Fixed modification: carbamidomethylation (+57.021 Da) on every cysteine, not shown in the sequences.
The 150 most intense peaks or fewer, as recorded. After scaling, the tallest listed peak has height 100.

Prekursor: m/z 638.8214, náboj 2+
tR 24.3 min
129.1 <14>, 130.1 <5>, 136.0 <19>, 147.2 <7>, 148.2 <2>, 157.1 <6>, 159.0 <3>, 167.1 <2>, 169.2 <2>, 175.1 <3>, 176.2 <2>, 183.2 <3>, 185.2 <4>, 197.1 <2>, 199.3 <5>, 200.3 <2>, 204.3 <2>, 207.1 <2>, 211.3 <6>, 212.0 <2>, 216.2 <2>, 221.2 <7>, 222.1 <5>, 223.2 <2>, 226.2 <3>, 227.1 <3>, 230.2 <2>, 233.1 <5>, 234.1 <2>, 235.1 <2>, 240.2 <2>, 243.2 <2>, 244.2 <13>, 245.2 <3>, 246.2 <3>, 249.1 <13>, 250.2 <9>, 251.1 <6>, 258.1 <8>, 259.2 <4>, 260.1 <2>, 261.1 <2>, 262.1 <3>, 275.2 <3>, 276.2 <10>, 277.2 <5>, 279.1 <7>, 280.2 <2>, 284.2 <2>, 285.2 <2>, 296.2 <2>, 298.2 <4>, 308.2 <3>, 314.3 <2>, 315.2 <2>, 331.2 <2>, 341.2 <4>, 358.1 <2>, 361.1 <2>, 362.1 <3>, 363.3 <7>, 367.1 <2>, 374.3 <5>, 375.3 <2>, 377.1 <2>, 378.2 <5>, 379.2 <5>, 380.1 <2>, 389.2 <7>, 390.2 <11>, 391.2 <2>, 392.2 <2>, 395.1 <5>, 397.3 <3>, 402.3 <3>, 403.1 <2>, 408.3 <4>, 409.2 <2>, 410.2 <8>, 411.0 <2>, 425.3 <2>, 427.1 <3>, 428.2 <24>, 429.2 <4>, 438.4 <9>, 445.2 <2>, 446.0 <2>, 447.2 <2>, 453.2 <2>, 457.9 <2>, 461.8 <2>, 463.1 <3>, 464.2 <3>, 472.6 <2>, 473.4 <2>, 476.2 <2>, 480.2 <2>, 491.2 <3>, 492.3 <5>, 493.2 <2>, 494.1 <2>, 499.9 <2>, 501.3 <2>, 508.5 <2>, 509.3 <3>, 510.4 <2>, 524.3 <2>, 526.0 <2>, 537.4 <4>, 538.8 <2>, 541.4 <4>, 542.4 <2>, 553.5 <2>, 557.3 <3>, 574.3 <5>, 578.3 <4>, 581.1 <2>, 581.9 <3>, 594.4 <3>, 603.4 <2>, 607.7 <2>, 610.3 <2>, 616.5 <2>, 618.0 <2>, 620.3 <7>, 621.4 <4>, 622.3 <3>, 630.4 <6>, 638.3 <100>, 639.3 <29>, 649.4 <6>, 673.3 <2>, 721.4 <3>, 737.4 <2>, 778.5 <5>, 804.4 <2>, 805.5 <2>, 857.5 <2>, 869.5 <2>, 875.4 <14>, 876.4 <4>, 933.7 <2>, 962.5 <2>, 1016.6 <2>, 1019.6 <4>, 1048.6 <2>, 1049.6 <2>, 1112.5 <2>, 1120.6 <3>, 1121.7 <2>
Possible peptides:
1. GVTGSPEASISGSK	99%
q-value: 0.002; Organism: Homo sapiens; Precursor neutral mass: 1275.628 Da; Peptide ends: one end was not made by the enzyme; Stretches of unproven order: G1-V2, S11-G12
Ions assigned: a2 (129.1), y9 (875.4), y9²⁺ (438.4), b3 (258.1), y1 (147.2), y7 (649.4), b2 (157.1), y8 (778.5), y4 (378.2), y6 (578.3), y11 (1019.6), y9 isotope (876.4), y12 (1120.6), y5 (491.2), b5 (402.3), y10 (962.5), y12 isotope (1121.7), a3 (230.2), b3-H2O (240.2), b13-H2O (1112.5), b4 (315.2), y4-NH3 (361.1), y2 (234.1)

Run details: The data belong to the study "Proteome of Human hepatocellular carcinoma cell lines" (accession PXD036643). Taxonomy: Homo sapiens. Proteomic profiling of nine commonly used hepatocellular carcinoma cell lines, with each cell line's digest fractionated by high-pH reversed-phase chromatography into six fractions and analysed by data-dependent LC-MS/MS. The aim is a proteome overview of the cell lines and a spectral library for DIA quantification. The runs here are the six fractions of one replicate of the HCCLM3 cell line. Cells lysed in T-PER with sonication, FASP trypsin digestion, high-pH reversed-phase tip fractionation into six fractions; nanoLC C18 80-min gradient on Orbitrap Fusion Lumos, DDA with HCD and ion-trap MS2. Recorded for this sample: run type: fraction series; strain: HCCLM3; material: cultured cells; health: hepatocellular carcinoma; medium: DMEM with 10% fetal bovine serum; extract: whole-cell lysate tryptic peptides, high-pH reversed-phase fractionated; fraction: 2. Cleavage enzyme: trypsin. Frag. method: HCD. MS2 resolution: low (0.5 m/z tolerance).